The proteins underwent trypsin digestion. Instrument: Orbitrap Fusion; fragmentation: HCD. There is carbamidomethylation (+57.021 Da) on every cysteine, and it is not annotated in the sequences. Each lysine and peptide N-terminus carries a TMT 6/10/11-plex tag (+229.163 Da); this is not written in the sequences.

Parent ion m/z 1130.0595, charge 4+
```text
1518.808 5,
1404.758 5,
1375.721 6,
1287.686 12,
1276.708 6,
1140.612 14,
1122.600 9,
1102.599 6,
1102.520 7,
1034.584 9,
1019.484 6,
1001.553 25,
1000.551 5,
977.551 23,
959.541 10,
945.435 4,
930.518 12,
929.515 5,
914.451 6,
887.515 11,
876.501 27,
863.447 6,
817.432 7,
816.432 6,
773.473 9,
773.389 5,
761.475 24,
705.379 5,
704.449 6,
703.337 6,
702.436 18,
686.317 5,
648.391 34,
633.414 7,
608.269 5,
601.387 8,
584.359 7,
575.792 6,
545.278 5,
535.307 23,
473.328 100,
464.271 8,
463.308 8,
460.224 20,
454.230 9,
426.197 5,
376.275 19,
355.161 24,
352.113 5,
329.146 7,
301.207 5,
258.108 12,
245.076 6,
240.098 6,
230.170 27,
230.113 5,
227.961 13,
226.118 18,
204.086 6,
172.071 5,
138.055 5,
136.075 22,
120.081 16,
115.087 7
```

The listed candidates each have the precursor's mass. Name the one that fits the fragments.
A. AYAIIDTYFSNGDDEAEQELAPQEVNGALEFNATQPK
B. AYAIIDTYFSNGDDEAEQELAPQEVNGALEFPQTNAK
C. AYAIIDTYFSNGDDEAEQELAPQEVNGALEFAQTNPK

Answer: A
Counting the matched b and y ions gives 19 for A, 15 for B and 16 for C.

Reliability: 0.99
Annotation:
- 473.328: y2
- 648.391: b4
- 876.501: b6
- 230.170: whole tag
- 761.475: b5
- 355.161: int. PQE
- 977.551: b7
- 535.307: b3
- 136.075: imm Y
- 376.275: y1
- 226.118: int. PQ
- 702.436: y4
- 120.081: imm F
- 1140.612: b8
- 1287.686: b9
- 258.108: int. EQ
- 887.515: y6
- 959.541: b7-H2O
- 773.473: y5
- 454.230: int. PQEV
- 1122.600: b8-H2O
- 1034.584: y7
- 464.271: b2
- 601.387: y3
- 584.359: y3-NH3
- 329.146: int. AEQ
- 240.098: int. EQ-H2O
- 245.076: int. DE
- 1276.708: y9
- 1518.808: y12
- 172.071: int. NG
- 230.113: int. TQ
- 301.207: b1
- 426.197: int. APQE
- 1404.758: y11